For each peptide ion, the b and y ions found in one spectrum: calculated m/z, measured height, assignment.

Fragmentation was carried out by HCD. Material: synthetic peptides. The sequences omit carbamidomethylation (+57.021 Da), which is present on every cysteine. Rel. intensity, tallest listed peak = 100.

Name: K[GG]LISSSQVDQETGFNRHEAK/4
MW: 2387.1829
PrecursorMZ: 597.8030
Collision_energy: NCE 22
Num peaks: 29
218.150 1 y2
356.229 5 b2
365.708 2 b6^2+
429.738 12 b7^2+
439.550 1 y11^3+
469.313 9 b3
477.892 7 y12^3+
479.272 8 b8^2+
510.915 11 y13^3+
530.270 7 y9^2+
536.785 4 b9^2+
553.601 6 y14^3+
556.345 4 b4
582.612 5 y15^3+
594.791 11 y10^2+
611.622 3 y16^3+
640.633 4 y17^3+
643.377 10 b5
658.821 22 y11^2+
665.336 1 b11^2+
678.328 1 y18^3+
716.334 100 y12^2+
730.409 9 b6
765.868 66 y13^2+
829.898 12 y14^2+
858.468 27 b7
873.414 3 y15^2+
957.536 3 b8
960.446 2 y17^2+

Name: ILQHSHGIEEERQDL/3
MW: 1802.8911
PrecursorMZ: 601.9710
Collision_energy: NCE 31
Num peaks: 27
132.102 4 y1
227.175 31 b2
247.129 4 y2
330.669 6 y5^2+
355.234 7 b3
358.696 10 b6^2+
387.206 35 b7^2+
395.190 3 y6^2+
443.748 19 b8^2+
492.293 4 b4
508.270 15 b9^2+
531.289 10 y4
572.791 9 b10^2+
613.294 16 y10^2+
637.312 3 b11^2+
656.810 18 y11^2+
660.331 25 y5
725.339 68 y12^2+
773.405 16 b7
789.374 100 y6
836.906 18 b14^2+
845.911 78 y14^2+
918.416 60 y7
1031.500 10 y8
1088.522 24 y9
1225.581 12 y10
1312.613 13 y11

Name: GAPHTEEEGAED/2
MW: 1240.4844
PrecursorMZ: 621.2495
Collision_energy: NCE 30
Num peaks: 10
129.066 11 b2
134.045 21 y1
263.087 31 y2
454.691 18 b9^2+
490.209 17 b10^2+
593.268 7 b6
722.310 13 b7
851.353 42 b8
908.374 45 b9
979.412 100 b10